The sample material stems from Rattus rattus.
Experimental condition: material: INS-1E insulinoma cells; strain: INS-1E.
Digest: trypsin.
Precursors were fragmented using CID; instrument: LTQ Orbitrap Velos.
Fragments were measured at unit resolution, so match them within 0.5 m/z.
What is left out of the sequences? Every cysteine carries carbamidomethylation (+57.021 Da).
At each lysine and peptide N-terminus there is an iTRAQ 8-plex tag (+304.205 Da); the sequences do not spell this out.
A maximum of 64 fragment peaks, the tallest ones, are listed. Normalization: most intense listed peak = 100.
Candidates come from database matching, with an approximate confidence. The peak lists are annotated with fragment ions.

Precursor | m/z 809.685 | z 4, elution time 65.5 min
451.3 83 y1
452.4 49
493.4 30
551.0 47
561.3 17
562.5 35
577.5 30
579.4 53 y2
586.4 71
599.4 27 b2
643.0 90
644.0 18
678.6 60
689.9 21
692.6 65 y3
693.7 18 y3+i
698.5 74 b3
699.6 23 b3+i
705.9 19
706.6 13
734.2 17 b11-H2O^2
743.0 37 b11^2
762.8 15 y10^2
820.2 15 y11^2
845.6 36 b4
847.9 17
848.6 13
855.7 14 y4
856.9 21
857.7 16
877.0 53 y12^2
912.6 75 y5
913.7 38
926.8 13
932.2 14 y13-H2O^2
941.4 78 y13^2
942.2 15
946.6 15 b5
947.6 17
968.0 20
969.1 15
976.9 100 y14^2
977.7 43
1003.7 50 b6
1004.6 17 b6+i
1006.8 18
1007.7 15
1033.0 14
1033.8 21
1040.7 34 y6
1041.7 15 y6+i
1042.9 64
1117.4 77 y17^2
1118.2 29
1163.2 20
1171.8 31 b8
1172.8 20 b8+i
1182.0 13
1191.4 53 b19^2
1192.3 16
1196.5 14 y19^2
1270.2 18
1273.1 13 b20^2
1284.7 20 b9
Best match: M[Oxidation]FVM[Oxidation]TGPALAEIDLQELQGYLQK (99%)
Mods: oxidation on M1 and oxidation on M4 | Chemical formula: C131[13C]14H235N33[15N]2O43S2 | Intensity explained: 55% | Protein match: Anaphase-promoting complex subunit 2 (Anapc2, F7EWF8) | Residues: 854-876 | Observed mass: 3234.711 Da | Stretches of unproven order: M1-F2, P7-A8, L14-L17